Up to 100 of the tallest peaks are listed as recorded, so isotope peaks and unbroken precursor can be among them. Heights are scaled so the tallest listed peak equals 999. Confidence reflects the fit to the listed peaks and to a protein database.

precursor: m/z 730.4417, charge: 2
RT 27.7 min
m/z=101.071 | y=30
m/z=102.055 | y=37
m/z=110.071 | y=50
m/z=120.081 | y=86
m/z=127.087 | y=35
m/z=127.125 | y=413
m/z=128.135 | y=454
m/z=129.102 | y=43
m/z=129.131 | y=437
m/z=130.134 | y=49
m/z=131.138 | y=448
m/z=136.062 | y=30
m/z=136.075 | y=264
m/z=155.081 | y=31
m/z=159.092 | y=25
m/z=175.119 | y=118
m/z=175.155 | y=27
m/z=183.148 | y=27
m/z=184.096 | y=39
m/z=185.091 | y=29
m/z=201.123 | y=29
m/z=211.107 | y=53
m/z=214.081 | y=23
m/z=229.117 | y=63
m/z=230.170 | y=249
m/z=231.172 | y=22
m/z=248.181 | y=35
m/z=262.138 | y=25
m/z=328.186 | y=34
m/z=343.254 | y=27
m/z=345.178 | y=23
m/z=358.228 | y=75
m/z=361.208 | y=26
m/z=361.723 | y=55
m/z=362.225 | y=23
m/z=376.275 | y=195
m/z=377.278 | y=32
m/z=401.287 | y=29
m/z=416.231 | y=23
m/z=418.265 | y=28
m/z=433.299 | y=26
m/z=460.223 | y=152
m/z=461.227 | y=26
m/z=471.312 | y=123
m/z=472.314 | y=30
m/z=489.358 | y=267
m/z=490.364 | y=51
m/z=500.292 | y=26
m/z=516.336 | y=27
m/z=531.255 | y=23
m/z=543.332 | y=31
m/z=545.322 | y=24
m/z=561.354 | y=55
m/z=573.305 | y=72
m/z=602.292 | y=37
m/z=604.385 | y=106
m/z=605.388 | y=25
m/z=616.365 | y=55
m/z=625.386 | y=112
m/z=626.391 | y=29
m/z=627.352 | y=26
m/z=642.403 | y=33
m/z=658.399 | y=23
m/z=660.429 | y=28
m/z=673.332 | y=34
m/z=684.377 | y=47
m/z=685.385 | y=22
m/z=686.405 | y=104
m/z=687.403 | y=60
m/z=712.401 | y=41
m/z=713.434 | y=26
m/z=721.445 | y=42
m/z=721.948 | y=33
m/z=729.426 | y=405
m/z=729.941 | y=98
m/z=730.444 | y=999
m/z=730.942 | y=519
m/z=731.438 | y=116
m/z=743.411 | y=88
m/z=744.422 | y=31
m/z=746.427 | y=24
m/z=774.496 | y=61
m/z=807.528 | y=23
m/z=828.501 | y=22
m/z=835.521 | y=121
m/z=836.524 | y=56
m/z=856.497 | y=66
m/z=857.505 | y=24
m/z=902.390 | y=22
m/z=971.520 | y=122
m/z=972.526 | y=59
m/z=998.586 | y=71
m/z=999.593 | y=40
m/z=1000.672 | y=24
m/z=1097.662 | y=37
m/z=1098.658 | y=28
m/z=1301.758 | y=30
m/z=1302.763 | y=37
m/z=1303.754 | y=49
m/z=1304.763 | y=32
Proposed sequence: [TMT6plex]-DDLLGIN[Deamidated]LK[TMT6plex]
Probability: 99%
Modifications: a TMT 6/10/11-plex tag on the N-terminus, deamidation on N7 and a TMT 6/10/11-plex tag on K9 | Formula: C60[13C]8H116N12[15N]2O20 | Calculated monoisotopic mass: 1458.8699 Da | Precursor mass error: -0.7 ppm | Bond coverage: 7 of 8 | From protein: Malate dehydrogenase (mdh, A0A222ETL9) | Residues: 90-98 | Species: Qipengyuania flava | Measured neutral mass: 1458.869 Da | Residues whose order the peaks leave open: D1-D2
Fragment assignments:
730.444 → prec++
730.942 → prec++ iso1
128.135 → reporter ion
131.138 → reporter ion
129.131 → reporter ion
127.125 → reporter ion
489.358 → y2
230.170 → cleaved tag
376.275 → y1
460.223 → b2
971.520 → b7
731.438 → prec++ iso2
604.385 → y3
743.411 → b5
573.305 → b3
856.497 → b6
774.496 → y5
972.526 → b7 iso1
490.364 → y2 iso1
130.134 → reporter ion
377.278 → y1 iso1
461.227 → b2 iso1
605.388 → y3 iso1
857.505 → b6 iso1
828.501 → a6
231.172 → cleaved tag iso1

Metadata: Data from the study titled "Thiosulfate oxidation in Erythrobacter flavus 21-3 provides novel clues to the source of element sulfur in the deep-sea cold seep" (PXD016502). Taxon: Qipengyuania flava. Cells lysed in 8 M urea with sonication, reduced, alkylated and digested with trypsin; TMT labelled; high-pH reversed-phase fractionation into 18 fractions; nanoLC-MS/MS on a Q Exactive Plus with an EASY-nLC 1000. Conditions of this sample: strain: 21-3; genome: CP032228; material: cells; genotype: wild type; medium: 2216E marine broth in artificial seawater. Proteolysis was carried out with trypsin. Fragment spectra were generated by HCD and measured on Q Exactive Plus.